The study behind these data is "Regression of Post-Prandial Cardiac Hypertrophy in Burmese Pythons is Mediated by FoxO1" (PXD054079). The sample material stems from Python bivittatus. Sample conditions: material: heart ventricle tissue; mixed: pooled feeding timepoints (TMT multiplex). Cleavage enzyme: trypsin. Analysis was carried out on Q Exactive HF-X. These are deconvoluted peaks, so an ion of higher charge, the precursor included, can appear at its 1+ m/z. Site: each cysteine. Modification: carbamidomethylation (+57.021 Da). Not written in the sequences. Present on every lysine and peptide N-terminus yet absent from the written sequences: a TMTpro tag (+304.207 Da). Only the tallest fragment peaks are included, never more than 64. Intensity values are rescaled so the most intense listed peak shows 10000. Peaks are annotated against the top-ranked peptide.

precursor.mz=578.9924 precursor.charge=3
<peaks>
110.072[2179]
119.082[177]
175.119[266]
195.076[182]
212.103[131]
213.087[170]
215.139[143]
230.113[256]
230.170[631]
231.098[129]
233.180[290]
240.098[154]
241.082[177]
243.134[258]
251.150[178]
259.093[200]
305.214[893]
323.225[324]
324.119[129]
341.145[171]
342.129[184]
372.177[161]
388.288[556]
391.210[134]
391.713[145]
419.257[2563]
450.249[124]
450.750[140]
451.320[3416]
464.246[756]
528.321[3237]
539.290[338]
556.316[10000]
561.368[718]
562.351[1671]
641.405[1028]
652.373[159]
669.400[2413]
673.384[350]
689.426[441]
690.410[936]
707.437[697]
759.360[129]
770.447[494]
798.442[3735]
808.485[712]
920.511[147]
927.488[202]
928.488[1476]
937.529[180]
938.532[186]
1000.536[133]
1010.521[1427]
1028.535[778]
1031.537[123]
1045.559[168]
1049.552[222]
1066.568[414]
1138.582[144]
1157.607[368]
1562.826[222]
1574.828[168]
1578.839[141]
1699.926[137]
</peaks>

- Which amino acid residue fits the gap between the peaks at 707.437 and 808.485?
  The gap comes to 101.048. The residue that fits is threonine (T), residue mass 101.048.

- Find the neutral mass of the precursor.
  1733.955 Da, obtained as 3 × (m/z − 1.00728).

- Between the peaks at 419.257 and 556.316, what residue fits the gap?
  Spacing 137.059 -> histidine (H), residue mass 137.059.

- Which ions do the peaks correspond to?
  m/z 451.32: y1+
m/z 707.44: y3+
m/z 808.49: y4+
m/z 937.53: y5+
m/z 1066.57: y6+
m/z 419.26: b1+
m/z 556.32: b2+
m/z 669.40: b3+
m/z 798.44: b4+
m/z 927.49: b5+
m/z 464.25: b5++
m/z 1028.54: b6+
m/z 561.37: y2-H2O+
m/z 562.35: y2-NH3+
m/z 689.43: y3-H2O+
m/z 690.41: y3-NH3+
m/z 1049.55: y6-NH3+
m/z 539.29: b2-NH3+
m/z 652.37: b3-NH3+
m/z 391.21: b4-NH3++
m/z 1010.52: b6-H2O+
m/z 1138.58: b7-H2O+
m/z 528.32: a2+
m/z 641.41: a3+
m/z 770.45: a4+
m/z 1000.54: a6+
m/z 212.10: int. TQ-H2O
m/z 213.09: int. ET-H2O
m/z 215.14: int. LE-CO
m/z 230.11: int. TQ
m/z 231.10: int. ET
m/z 241.08: int. EE-H2O
m/z 243.13: int. LE
m/z 251.15: int. HL
m/z 259.09: int. EE
m/z 372.18: int. LEE
m/z 110.07: H immonium
m/z 305.21: tag ion
m/z 938.53: y5+ isotope

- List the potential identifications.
  NHLEETQQK
Est. probability: 0.99